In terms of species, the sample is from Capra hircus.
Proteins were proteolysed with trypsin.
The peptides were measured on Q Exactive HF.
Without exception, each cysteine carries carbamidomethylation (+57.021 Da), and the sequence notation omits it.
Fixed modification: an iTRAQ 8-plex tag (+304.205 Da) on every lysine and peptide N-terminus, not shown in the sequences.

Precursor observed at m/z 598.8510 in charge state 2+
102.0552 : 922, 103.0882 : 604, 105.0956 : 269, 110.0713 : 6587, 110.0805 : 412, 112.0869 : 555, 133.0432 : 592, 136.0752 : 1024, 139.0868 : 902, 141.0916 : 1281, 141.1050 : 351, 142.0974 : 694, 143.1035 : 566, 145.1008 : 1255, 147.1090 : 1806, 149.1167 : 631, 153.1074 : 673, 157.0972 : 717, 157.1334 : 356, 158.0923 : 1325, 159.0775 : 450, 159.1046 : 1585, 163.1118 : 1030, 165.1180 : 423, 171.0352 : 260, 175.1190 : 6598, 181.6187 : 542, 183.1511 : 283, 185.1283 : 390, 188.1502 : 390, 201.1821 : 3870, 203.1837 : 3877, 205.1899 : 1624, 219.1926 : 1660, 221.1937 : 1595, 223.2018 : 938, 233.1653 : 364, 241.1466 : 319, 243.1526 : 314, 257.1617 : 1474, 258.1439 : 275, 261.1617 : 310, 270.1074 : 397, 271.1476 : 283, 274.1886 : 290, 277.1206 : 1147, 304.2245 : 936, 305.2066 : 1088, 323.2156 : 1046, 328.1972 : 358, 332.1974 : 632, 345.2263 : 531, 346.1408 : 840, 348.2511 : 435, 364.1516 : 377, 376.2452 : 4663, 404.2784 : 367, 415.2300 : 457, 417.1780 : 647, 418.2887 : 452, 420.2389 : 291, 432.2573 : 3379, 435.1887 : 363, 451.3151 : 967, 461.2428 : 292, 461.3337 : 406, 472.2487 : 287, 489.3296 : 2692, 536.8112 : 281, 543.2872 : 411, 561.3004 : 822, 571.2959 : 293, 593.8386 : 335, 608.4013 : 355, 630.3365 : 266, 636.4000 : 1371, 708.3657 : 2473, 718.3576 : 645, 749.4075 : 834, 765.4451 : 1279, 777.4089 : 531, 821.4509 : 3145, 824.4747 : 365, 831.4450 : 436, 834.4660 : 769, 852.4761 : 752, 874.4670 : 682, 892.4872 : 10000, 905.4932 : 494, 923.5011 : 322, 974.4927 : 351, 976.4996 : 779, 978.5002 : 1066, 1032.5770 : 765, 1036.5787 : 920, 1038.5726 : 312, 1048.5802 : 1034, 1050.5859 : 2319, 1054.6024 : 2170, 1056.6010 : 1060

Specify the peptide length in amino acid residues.
A total of 8 residues.

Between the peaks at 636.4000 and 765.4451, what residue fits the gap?
The difference is 129.0451, which corresponds to glutamate (E), residue mass 129.0426.

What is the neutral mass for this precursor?
Computed: 1195.687 Da. Method: (m/z − 1.00728) × 2.

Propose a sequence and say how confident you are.
ALFESAVR (99%)

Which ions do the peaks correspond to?
175.1190 -> y1 | 376.2452 -> b1 | 432.2573 -> y4 | 821.4509 -> y7 | 489.3296 -> b2 | 708.3657 -> y6 | 257.1617 -> y2-NH3 | 636.4000 -> b3 | 158.0923 -> y1-NH3 | 765.4451 -> b4 | 102.0552 -> Imm-E | 346.1408 -> FES-H2O internal | 561.3004 -> y5 | 834.4660 -> b5-H2O | 852.4761 -> b5 | 112.0869 -> Imm-R-NH3 | 345.2263 -> y3 | 905.4932 -> b6-H2O | 415.2300 -> y4-NH3 | 348.2511 -> a1 | 543.2872 -> y5-H2O | 461.3337 -> a2 | 364.1516 -> FES internal | 435.1887 -> FESA internal | 328.1972 -> y3-NH3 | 608.4013 -> a3 | 923.5011 -> b6 | 274.1886 -> y2 | 258.1439 -> SAV internal

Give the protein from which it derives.
Nuclear exosome regulator NRDE2 (NRDE2, A0A452DS17), residues 1064 to 1071.

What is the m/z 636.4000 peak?
m/z 636.4000: b3, the first 3 residues (ALF), charge 1+.

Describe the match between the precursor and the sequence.
Theoretical m/z = 598.8507, thus error = +0.6 ppm.